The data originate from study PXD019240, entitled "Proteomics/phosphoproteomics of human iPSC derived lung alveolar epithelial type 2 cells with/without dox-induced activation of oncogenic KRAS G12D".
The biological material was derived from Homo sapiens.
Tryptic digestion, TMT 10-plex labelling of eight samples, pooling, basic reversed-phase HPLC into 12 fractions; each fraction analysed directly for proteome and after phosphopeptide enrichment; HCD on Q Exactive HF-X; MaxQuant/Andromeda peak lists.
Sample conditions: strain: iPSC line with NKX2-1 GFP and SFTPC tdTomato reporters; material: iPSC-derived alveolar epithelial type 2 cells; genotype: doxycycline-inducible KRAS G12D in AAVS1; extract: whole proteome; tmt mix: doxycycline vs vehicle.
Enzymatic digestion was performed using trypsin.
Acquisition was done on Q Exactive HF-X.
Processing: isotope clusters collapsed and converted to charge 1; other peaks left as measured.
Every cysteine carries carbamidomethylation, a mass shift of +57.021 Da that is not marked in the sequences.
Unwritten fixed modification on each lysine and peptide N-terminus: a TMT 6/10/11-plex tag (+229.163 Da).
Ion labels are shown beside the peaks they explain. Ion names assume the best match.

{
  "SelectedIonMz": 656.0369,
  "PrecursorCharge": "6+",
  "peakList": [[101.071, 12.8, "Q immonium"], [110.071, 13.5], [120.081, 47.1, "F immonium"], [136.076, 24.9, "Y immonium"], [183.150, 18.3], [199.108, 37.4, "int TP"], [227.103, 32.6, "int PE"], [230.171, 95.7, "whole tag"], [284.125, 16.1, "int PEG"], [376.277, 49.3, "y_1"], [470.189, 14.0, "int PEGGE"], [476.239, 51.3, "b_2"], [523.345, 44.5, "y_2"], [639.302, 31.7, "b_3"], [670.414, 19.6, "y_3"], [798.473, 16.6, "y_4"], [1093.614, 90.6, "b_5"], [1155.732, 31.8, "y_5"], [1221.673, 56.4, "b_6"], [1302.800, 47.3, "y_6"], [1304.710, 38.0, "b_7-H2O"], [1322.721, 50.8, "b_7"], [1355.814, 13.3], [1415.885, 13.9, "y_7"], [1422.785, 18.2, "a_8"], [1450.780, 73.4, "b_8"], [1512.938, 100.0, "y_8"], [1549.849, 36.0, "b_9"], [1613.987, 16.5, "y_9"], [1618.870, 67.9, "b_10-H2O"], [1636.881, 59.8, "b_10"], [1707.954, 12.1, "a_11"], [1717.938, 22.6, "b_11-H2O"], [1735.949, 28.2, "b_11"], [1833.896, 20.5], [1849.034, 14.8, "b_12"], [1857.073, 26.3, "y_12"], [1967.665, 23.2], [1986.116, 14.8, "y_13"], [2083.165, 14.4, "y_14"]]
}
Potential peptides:
#1 MDYPKQTQVSVLPEGGETPLFKQFFK	0.99
Explained intensity: 94%
Cleavages seen: 21 of 25
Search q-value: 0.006
Organism: Homo sapiens
Order not shown by the fragments: M1-D2, P4-K5, G15-E17